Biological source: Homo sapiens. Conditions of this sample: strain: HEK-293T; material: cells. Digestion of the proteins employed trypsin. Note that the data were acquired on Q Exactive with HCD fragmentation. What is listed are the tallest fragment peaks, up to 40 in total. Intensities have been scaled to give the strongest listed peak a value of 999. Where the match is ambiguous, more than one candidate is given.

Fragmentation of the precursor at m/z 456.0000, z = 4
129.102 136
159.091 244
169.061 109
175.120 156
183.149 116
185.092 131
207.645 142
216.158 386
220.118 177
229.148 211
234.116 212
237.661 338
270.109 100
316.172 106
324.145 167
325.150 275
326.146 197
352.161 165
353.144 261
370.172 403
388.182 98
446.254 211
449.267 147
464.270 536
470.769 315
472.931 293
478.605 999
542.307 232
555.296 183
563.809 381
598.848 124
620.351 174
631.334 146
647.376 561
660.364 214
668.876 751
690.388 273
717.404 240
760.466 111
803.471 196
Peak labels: 175.12 [y1 +R], 237.66 [y3++ +K[Carbamyl]K], 690.39 [y5 +TD], 803.47 [y6 +L], 470.77 [y7++ +H], 563.81 [y8++ +W], 620.35 [y9++ +I], 668.88 [y10++ +P], 446.25 [y10+++], 717.40 [y11++ +P], 478.61 [y11+++], 388.18 [b4], 229.15 [y3-NH3++], 555.30 [y8-NH3++], 660.36 [y10-NH3++], 169.06 [b2-NH3], 270.11 [b3-NH3], 370.17 [b4-H2O], 324.15 [int. WH], 631.33 [int. PPIWH], 159.09 [Imm-W]
Best match: QGTTPPIWHLTDK[Carbamyl]KR, low or QGTTPPIWHLTDKK[Carbamyl]R, very low
Species: Homo sapiens
Neutral mass: 1819.971 Da